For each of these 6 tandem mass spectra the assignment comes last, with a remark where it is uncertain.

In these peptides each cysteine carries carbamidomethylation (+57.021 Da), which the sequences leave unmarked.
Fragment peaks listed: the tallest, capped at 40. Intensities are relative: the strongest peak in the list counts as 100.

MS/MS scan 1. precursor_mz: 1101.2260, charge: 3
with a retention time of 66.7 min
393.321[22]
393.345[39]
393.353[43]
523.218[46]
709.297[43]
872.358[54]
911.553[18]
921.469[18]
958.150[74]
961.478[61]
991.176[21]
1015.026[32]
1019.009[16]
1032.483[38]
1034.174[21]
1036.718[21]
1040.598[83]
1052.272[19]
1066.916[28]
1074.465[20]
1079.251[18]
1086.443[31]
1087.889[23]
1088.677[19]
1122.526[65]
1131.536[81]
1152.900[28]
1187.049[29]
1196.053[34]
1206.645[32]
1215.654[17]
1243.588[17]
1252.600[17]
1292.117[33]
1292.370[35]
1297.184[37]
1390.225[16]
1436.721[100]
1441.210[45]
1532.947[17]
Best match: VLIASSNLLEPSGITIDYLTDTLYWCDTK, probability 0.60
Measured neutral mass: 3300.656 Da
Labelled peaks:
- 523.22: y4
- 709.30: y5
- 872.36: y6
- 911.55: b9
- 1040.60: b10
- 1122.53: y19-H2O++
- 1131.54: y19++
- 1187.05: y20-H2O++
- 1196.05: y20++
- 1243.59: y21-H2O++
- 1252.60: y21++

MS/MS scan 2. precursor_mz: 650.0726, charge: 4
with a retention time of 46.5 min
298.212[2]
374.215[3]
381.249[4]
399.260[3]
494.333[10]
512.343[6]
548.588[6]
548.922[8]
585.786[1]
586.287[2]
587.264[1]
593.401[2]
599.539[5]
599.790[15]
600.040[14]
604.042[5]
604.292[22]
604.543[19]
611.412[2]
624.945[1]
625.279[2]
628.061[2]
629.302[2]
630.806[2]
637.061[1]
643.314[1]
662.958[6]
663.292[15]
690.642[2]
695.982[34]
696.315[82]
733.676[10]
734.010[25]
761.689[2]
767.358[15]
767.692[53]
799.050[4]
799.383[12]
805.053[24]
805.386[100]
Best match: AILTLVNNDDRDSYNLHPGDAQR, probability 0.99
PTMs: none
Calculated mass: 2596.2630 Da
Measured neutral mass: 2596.261 Da
Labelled peaks:
- 298.21: b3
- 374.22: y3
- 381.25: b4-H2O
- 399.26: b4
- 494.33: b5-H2O
- 512.34: b5
- 548.59: y14+++
- 548.92: y14+++ isotope
- 585.79: y10++
- 586.29: y10++ isotope
- 593.40: b6-H2O
- 604.04: y21++++
- 611.41: b6
- 624.95: y16+++
- 625.28: y16+++ isotope
- 629.30: y11++
- 643.31: y6
- 662.96: y17+++
- 695.98: y18+++
- 696.32: y18+++ isotope
- 733.68: y19+++
- 734.01: y19+++ isotope
- 767.36: y20+++
- 805.05: y21+++

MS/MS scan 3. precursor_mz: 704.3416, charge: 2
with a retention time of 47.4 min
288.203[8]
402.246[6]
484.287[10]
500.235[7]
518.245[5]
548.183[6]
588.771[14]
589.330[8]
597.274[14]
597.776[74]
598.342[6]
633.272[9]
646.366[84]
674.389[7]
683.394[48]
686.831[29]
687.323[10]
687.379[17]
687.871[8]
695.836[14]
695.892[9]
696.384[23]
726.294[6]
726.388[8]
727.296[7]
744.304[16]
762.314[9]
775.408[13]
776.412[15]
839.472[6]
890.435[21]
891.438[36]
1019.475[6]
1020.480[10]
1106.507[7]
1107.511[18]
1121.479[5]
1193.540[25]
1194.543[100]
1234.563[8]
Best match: TISSEDEPFNLR, probability 0.99
PTMs: none
Calculated mass: 1406.6678 Da
Measured neutral mass: 1406.669 Da
Labelled peaks:
- 288.20: y2
- 402.25: y3
- 500.24: b5-H2O
- 518.25: b5
- 597.27: y10++
- 633.27: b6
- 646.37: y5
- 744.30: b7-H2O
- 762.31: b7
- 775.41: y6
- 890.44: y7
- 1019.48: y8
- 1106.51: y9
- 1193.54: y10

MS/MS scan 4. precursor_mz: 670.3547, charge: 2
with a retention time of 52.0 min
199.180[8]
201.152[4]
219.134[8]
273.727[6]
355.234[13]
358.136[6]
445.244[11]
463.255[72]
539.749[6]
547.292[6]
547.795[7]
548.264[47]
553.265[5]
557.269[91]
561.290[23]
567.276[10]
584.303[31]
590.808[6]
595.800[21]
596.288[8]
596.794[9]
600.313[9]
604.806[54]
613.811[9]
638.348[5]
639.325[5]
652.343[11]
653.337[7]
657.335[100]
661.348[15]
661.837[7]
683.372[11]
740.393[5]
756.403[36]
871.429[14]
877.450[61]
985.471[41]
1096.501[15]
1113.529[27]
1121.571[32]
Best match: LLNQDPFHEVK, probability 0.55; or LLQNDPFHEVK, probability 0.35
The order of two neighbouring residues is in doubt.
Measured neutral mass: 1338.695 Da
Labelled peaks for the leading candidate:
- 199.18: a2
- 358.14: internal NQD
- 548.26: y9-H2O++
- 557.27: y9++
- 567.28: b5-NH3
- 584.30: b5
- 604.81: y10-H2O++
- 613.81: y10++
- 661.35: p-H2O++
- 661.84: p-NH3++
- 756.40: y6
- 871.43: y7
- 1096.50: y9-NH3
- 1113.53: y9

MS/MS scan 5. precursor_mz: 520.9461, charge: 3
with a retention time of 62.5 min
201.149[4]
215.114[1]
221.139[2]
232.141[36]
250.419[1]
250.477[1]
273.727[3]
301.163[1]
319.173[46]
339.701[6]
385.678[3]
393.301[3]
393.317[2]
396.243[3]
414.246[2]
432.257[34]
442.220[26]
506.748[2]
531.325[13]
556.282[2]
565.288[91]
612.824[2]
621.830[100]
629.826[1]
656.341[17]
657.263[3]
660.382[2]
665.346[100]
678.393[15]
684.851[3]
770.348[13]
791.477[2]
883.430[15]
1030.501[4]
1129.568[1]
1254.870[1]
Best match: EQFLDHLLDRFK, probability 0.90
PTMs: none
Calculated mass: 1559.8096 Da
Measured neutral mass: 1559.816 Da
Labelled peaks:
- 339.70: y5++
- 385.68: b6++
- 396.24: y6++
- 442.22: b7++
- 660.38: y5-H2O
- 678.39: y5
- 770.35: b6
- 791.48: y6
- 883.43: b7

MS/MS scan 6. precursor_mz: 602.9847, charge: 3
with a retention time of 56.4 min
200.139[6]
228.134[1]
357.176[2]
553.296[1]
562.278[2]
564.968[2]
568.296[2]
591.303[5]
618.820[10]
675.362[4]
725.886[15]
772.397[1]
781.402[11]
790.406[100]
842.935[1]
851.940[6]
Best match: GGLETQVIDYKTQQAR, probability 0.90
PTMs: none
Calculated mass: 1805.9272 Da
Measured neutral mass: 1805.932 Da
Labelled peaks:
- 200.14: a3
- 228.13: b3
- 357.18: b4
- 564.97: y14+++
- 675.36: y11++
- 725.89: y12++
- 772.40: b14-H2O++
- 781.40: b14++
- 790.41: y13++

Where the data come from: Proteolysis: trypsin. The peptide ions were fragmented by CID; the mass spectrometer was LTQ Orbitrap.